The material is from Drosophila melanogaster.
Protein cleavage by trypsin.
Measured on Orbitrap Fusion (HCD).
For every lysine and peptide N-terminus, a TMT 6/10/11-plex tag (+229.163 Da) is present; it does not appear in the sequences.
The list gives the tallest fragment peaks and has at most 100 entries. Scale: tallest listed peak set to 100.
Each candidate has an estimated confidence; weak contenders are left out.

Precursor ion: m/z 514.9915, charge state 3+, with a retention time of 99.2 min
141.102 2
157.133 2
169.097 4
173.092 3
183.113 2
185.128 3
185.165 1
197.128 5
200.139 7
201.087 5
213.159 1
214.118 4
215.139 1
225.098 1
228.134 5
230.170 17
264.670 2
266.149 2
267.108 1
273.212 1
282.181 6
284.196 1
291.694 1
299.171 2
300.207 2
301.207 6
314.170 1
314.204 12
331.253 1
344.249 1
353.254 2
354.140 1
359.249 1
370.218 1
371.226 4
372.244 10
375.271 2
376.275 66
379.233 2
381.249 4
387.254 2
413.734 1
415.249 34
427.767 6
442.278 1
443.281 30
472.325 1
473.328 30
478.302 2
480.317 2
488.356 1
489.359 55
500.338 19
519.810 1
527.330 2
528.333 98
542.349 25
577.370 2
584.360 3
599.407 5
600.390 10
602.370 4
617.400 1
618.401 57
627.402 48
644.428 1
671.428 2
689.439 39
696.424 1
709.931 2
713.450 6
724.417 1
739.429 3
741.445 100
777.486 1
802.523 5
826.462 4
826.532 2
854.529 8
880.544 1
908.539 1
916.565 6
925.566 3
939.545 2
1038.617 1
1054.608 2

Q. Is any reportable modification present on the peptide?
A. No.

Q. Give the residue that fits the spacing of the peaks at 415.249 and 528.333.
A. The residue mass of leucine or isoleucine (L/I) is 113.084, which matches the gap of 113.084.

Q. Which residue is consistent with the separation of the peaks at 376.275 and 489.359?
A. The residue mass of leucine or isoleucine (L/I) is 113.084, which matches the gap of 113.084.

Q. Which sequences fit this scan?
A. ANLVNLAELK (prob. 99%)

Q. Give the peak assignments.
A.
- internal LA-CO, 157.133
- internal AE-CO, 173.092
- internal LA, 185.128
- internal LV-CO, 185.165
- internal NL-CO, 200.139
- internal AE, 201.087
- internal LV, 213.159
- internal VN, 214.118
- internal NL, 228.134
- whole tag, 230.170
- a1, 273.212
- internal NLA, 299.171
- b1, 301.207
- internal LAE, 314.170
- y1-NH3, 359.249
- y1, 376.275
- a2, 387.254
- b2, 415.249
- y2, 489.359
- a3, 500.338
- b3, 528.333
- a4, 599.407
- y3-H2O, 600.390
- y3, 618.401
- b4, 627.402
- y4-H2O, 671.428
- y4, 689.439
- a5, 713.450
- b5-NH3, 724.417
- b5, 741.445
- y5, 802.523
- a6, 826.532
- b6, 854.529
- b7-NH3, 908.539
- y6, 916.565
- b7, 925.566
- b8, 1054.608

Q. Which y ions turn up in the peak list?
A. y1, y2, y3, y4, y5 and y6.

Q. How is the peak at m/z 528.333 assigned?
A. The peak at m/z 528.333 is the ion b3, which here means the first 3 residues (ANL), charge 1+.

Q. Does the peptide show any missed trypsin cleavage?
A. It has none.